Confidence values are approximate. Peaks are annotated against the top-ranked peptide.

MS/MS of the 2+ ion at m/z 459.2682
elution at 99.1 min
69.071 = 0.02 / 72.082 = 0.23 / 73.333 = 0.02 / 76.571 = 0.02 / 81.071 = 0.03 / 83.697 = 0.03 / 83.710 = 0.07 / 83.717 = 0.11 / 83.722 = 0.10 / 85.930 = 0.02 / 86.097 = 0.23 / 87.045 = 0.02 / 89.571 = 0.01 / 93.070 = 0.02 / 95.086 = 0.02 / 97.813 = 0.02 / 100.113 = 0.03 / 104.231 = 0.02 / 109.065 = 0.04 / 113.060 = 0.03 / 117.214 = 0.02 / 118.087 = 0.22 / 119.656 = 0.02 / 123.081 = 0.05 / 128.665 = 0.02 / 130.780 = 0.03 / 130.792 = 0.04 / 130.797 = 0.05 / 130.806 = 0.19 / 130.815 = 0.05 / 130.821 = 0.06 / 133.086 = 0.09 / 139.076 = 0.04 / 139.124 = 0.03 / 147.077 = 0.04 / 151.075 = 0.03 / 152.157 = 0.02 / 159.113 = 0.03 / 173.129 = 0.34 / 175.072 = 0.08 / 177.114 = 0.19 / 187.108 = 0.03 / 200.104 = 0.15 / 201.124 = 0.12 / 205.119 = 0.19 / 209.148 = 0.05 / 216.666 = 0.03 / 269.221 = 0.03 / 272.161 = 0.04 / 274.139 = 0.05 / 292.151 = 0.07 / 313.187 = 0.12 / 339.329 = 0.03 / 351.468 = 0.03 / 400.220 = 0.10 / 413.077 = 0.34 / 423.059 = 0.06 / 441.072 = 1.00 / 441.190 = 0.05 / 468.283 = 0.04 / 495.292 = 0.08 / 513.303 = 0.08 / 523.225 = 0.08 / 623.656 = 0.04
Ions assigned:
  118.087 y1 +V
  205.119 y2 +S
  292.151 y3 +S
  201.124 b2 +SI
  272.161 b3 +A
  400.220 b4 +Q
  513.303 b5 +I
  187.108 y2-18
  274.139 y3-18
  495.292 b5-18
  173.129 a2
  313.187 internal-IAQ
  72.082 imm V
  86.097 imm L/I
Peptide call: SIAQIISSV
Probability correct: 99%
Chemical formula: C40H72N10O14
Theoretical neutral mass: 916.5229 Da
Error: -1.2 ppm
Bonds covered: 7 of 8
Protein: Ras-responsive element-binding protein 1 (RREB1, Q92766)
Organism: Homo sapiens
Order not fixed by the main ion series: S1-I2

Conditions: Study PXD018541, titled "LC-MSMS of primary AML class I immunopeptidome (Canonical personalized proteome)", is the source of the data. This sample is of Homo sapiens origin. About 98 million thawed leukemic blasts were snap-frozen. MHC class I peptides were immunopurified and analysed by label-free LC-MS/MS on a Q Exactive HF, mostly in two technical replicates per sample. Experimental condition: material: leukemic blasts; clinical group: acute myeloid leukemia; extract: MHC class I peptides. Which protease was used? None; the peptides were measured undigested. Analysis was carried out on Q Exactive HF.